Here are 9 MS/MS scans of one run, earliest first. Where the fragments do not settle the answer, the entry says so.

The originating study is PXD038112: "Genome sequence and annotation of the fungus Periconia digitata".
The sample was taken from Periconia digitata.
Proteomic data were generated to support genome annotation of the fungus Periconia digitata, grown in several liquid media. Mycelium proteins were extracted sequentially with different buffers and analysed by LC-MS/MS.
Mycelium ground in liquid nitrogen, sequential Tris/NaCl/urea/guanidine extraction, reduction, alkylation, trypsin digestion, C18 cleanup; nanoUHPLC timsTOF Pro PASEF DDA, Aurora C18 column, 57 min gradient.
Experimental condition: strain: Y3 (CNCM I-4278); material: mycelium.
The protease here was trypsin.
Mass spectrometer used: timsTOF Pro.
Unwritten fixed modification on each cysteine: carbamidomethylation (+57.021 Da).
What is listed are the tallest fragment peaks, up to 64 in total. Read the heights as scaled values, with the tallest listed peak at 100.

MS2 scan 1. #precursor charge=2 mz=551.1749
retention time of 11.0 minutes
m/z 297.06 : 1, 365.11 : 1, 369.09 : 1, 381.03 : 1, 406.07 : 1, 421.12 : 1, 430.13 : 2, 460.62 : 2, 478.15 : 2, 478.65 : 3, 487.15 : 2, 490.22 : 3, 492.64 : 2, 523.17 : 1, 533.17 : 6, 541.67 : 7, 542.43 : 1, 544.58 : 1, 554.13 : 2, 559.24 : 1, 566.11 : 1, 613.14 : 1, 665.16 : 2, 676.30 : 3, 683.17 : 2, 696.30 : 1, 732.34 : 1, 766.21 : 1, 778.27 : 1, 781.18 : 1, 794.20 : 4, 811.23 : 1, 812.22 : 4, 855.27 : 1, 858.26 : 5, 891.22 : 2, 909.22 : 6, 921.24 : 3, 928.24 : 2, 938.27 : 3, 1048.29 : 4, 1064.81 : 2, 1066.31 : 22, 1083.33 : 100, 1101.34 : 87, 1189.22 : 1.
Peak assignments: 490.22 (y4), 676.30 (y5 +W), 858.26 (y6 +E(+52.91)), 683.17 (b5), 812.22 (b6 +E), 421.12 (y6-NH3^2), 665.16 (b5-H2O), 794.20 (b6-H2O), 909.22 (b7-H2O), 1101.34 (precursor)
Best hit: ENEWAEDR plus an iron(III) ion in place of three protons (+52.911 Da), site not determined
P(correct): 0.40

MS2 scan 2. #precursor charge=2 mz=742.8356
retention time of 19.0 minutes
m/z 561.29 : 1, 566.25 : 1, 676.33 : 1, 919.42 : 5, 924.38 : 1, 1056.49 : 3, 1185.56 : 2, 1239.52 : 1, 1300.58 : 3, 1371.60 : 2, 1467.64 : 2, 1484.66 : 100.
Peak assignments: 561.29 (y5), 676.33 (y6 +D), 919.42 (y8 +GW), 1056.49 (y9 +H), 1300.58 (y11 +DE), 1371.60 (y12 +A), 566.25 (b5), 924.38 (b8 +GWD), 1239.52 (b11 +VTD), 1484.66 (precursor)
Best hit: LADEHGWDVTDAR
P(correct): 0.99
Modified residues: none
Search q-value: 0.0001

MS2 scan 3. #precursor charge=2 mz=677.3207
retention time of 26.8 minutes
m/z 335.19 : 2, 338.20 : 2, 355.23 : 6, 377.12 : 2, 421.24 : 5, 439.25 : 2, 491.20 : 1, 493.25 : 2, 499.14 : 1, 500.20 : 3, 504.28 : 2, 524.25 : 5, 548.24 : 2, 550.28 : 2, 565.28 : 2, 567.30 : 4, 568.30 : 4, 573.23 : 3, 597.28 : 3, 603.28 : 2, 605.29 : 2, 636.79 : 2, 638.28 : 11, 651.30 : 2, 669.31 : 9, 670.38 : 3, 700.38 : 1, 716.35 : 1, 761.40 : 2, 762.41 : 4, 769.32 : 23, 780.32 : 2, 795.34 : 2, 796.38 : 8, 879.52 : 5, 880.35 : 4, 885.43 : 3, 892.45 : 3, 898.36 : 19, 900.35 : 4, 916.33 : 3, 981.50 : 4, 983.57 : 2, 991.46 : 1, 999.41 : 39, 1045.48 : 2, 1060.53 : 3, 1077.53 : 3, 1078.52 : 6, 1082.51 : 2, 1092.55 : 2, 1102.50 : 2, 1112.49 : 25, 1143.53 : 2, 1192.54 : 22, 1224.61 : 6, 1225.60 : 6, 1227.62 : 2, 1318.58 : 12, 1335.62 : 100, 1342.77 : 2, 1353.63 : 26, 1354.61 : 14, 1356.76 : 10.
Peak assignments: 335.19 (y3 +TSK), 638.28 (y6 +DGM), 769.32 (y7 +M), 898.36 (y8 +E), 999.41 (y9 +T), 500.20 (y9^2), 1112.49 (y10 +L), 1225.60 (y11 +L), 355.23 (b3 +QLL), 716.35 (b6 +TEM), 880.35 (y8-H2O), 491.20 (y9-H2O^2), 548.24 (y10-NH3^2), 338.20 (b3-NH3), 439.25 (b4-NH3), 567.30 (b5-H2O), 568.30 (b5-NH3), 1102.50 (b10-H2O), 1353.63 (precursor)
Best hit: QLLTEMDGMTSK
P(correct): 0.99
Modified residues: none
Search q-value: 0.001

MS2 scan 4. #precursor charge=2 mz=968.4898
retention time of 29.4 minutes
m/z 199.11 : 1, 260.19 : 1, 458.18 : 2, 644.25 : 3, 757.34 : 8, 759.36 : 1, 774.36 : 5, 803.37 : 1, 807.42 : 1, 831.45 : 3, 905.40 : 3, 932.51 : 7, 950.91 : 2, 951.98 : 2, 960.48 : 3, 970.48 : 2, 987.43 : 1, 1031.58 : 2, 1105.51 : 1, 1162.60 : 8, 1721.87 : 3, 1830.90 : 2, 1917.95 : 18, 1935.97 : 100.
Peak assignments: 260.19 (y2 +LK), 831.45 (y8), 932.51 (y9 +T), 1031.58 (y10 +V), 1162.60 (y11 +M), 774.36 (b8), 905.40 (b9 +M), 1105.51 (b11 +VT), 458.18 (b5-NH3), 644.25 (b7-NH3), 757.34 (b8-NH3), 987.43 (b10-NH3), 1935.97 (precursor)
Best hit: QSASTGEIMVTNDGATILK
P(correct): 0.90
Modified residues: none
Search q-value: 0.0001

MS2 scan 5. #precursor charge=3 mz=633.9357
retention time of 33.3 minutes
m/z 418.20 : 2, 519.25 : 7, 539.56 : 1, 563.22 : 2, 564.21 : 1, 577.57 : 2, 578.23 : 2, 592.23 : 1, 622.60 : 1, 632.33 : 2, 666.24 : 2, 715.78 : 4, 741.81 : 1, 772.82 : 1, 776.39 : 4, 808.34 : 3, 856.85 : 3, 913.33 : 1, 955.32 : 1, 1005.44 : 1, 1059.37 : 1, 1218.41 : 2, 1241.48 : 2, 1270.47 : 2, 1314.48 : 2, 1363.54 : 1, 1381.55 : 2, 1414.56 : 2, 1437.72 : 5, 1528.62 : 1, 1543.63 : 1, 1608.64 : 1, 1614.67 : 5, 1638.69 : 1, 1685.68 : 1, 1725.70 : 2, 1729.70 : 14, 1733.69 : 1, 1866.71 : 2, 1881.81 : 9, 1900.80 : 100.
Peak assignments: 418.20 (y4), 519.25 (y5 +T), 632.33 (y6 +L), 776.39 (y8 +GS), 1218.41 (y12), 666.24 (y13^2 +I), 715.78 (y14^2 +V), 1543.63 (y15 +L), 1614.67 (y16 +A), 1729.70 (y17 +D), 1381.55 (b14), 1725.70 (b18), 1314.48 (y13-NH3), 856.85 (y17-NH3^2), 1363.54 (b14-H2O)
Best hit: GIDALVICGGDGSLTGADR with an iron(III) ion in place of three protons (+52.911 Da) (unlocalised)
P(correct): 0.90

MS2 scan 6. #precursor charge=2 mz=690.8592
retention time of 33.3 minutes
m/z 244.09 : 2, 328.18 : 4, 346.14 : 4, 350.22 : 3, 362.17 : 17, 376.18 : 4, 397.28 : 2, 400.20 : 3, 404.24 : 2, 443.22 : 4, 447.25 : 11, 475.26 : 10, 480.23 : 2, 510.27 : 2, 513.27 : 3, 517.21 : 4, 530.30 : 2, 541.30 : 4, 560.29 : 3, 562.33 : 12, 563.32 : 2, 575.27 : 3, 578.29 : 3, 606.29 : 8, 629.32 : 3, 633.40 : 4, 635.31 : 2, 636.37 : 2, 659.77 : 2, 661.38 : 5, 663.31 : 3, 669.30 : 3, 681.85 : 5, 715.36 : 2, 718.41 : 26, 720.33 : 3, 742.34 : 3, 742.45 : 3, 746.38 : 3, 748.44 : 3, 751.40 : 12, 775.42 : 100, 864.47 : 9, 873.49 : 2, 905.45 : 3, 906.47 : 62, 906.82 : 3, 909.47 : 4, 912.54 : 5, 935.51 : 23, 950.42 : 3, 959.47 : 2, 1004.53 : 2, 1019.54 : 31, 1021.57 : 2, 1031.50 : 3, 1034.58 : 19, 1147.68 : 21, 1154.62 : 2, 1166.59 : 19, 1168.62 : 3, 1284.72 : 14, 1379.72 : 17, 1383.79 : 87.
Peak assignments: 661.38 (y7), 718.41 (y8 +G), 775.42 (y9 +G), 906.47 (y10 +M), 1019.54 (y11 +L), 510.27 (y11^2), 362.17 (b3 +VDF), 475.26 (b4 +L), 606.29 (b5 +M), 663.31 (b6 +G), 720.33 (b7 +G), 959.47 (b10-H2O), 578.29 (a5), 681.85 (precursor-H2O^2), 376.18 (int DFL)
Best hit: VDFLMGGVSAAVSK
P(correct): 0.90
Modified residues: none
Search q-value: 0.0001

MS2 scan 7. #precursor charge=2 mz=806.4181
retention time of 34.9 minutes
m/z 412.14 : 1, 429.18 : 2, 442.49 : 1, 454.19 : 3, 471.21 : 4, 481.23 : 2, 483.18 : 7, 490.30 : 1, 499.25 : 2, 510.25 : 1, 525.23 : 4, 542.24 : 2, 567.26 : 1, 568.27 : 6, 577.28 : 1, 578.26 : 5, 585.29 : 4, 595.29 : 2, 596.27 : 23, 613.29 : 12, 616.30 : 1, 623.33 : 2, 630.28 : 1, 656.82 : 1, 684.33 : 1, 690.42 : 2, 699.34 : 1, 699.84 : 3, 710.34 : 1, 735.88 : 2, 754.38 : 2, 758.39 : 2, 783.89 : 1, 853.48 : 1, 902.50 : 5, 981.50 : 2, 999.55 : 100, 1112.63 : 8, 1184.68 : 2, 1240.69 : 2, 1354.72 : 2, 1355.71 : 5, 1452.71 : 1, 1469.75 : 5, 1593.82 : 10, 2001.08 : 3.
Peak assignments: 490.30 (y4), 690.42 (y6 +LS), 902.50 (y8 +PD), 999.55 (y9 +P), 1112.63 (y10 +L), 1240.69 (y12 +GA), 1355.71 (y13 +N(+0.98)), 1469.75 (y14 +N), 429.18 (b5), 613.29 (b7 +AL), 710.34 (b8 +P), 1452.71 (y14-NH3), 483.18 (b6-NH3), 595.29 (b7-H2O), 596.27 (b7-NH3), 585.29 (a7), 510.25 (int PPDLS), 623.33 (int PPDLSL)
Best hit: AANN(+0.98)GALPPDLSLMVK
P(correct): 0.85
Lower-ranked matches: AAN(+0.98)NGALPPDLSLMVK - 0.10
The site of the modification is ambiguous.
Modified residues: deamidation on N4
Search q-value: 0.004

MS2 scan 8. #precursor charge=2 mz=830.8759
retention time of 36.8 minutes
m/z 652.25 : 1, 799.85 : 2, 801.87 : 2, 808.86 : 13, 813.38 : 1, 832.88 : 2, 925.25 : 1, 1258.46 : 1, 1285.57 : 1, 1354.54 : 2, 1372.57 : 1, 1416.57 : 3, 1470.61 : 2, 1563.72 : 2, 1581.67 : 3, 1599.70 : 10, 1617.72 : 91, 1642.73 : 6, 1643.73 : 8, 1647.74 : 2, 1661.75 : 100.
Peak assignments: no ion series assigned
Best hit: QFTPEEISSMVLVK + an iron(III) ion in place of three protons (+52.911 Da) (site open)
P(correct): 0.35

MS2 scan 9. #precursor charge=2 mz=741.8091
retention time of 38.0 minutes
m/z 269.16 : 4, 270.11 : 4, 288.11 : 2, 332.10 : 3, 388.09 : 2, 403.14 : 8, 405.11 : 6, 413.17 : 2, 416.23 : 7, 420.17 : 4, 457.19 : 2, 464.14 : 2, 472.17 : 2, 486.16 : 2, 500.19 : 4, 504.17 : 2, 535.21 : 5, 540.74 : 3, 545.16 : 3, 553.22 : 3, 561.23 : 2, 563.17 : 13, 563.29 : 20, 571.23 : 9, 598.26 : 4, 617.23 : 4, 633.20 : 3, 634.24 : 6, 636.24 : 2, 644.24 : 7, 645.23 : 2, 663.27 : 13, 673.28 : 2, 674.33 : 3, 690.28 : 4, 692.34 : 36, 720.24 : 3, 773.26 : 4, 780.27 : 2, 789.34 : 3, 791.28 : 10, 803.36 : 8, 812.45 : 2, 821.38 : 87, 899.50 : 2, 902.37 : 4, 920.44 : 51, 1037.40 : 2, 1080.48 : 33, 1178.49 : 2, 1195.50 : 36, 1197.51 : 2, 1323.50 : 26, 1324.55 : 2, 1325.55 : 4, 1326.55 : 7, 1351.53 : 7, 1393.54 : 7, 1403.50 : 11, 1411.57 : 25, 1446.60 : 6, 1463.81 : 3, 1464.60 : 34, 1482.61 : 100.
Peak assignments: 269.16 (y2 +HL), 416.23 (y3 +F), 563.29 (y4 +F), 692.34 (y5 +E), 821.38 (y6 +E), 920.44 (y7 +V), 1080.48 (y8 +C), 540.74 (y8^2), 1195.50 (y9 +D), 598.26 (y9^2), 1324.55 (y10 +E), 1411.57 (y11 +S), 288.11 (b3 +ASE), 403.14 (b4 +D), 563.17 (b5 +C), 791.28 (b7 +VE), 1351.53 (b11), 674.33 (y5-H2O), 803.36 (y6-H2O), 270.11 (b3-H2O), 545.16 (b5-H2O), 644.24 (b6-H2O), 773.26 (b7-H2O), 1482.61 (precursor), 332.10 (int SED), 405.11 (int EDC)
Best hit: ASEDCVEEFFHL
P(correct): 0.99
Modified residues: only the fixed ones
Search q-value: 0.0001